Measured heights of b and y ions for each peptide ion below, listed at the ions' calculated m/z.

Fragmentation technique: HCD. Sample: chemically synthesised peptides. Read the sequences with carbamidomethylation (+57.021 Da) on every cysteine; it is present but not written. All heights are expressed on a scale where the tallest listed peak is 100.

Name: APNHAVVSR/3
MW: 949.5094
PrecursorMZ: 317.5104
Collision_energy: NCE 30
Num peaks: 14
169.097 3 b2
175.119 27 y1
210.603 8 b4++
262.151 35 y2
334.696 52 y6++
361.219 82 y3
391.717 25 y7++
420.199 27 b4
440.243 11 y8++
460.288 71 y4
491.236 3 b5
531.325 100 y5
668.384 38 y6
782.427 14 y7

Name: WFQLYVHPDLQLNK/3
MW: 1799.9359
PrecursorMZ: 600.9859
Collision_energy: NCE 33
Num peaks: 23
147.113 26 y1
261.156 31 y2
334.155 25 b2
374.240 18 y3
414.235 24 y7++
462.214 8 b3
482.764 30 y8++
502.298 7 y4
532.298 8 y9++
575.298 2 b4
613.830 19 y10++
615.382 20 y5
650.330 2 b10++
670.372 28 y11++
730.409 12 y6
734.401 13 y12++
807.936 23 y13++
827.462 100 y7
827.922 2 b13++
964.521 27 y8
1063.589 11 y9
1226.653 10 y10
1339.737 5 y11

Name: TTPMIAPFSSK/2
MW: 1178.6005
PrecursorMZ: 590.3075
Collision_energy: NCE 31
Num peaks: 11
147.113 5 y1
203.103 13 b2
234.145 12 y2
321.177 6 y3
468.245 1 y4
489.260 100 y9++
565.298 45 y5
636.335 41 y6
749.419 78 y7
880.460 33 y8
977.512 48 y9

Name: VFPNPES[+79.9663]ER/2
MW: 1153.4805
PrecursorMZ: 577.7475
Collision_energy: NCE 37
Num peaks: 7
175.119 95 y1
247.144 38 b2
304.162 55 y2
349.131 35 y5++
454.679 25 y7++
697.255 100 y5
908.351 21 y7

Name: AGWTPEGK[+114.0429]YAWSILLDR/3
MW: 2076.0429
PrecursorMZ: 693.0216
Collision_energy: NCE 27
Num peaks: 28
129.066 2 b2
175.119 6 y1
290.146 4 y2
315.145 18 b3
315.203 1 y5++
403.230 15 y3
416.193 28 b4
451.758 4 y7++
516.314 31 y4
588.278 1 b10++
629.398 21 y5
642.288 2 b6
681.317 3 b11++
716.430 43 y6
718.388 11 y11++
724.833 2 b12++
782.910 2 y12++
831.436 100 y13++
881.960 26 y14++
902.509 27 y7
941.448 3 b8
973.547 11 y8
1003.510 2 y16++
1104.511 3 b9
1136.610 8 y9
1175.548 6 b10
1435.769 1 y11
1448.659 1 b12

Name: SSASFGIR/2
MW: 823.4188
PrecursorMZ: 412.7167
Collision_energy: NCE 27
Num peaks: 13
175.071 35 b2
175.119 8 y1
246.108 6 b3
246.650 3 y4++
288.203 2 y2
290.166 3 y5++
325.685 1 y6++
333.140 3 b4
345.224 28 y3
492.293 42 y4
579.325 90 y5
650.362 100 y6
737.394 12 y7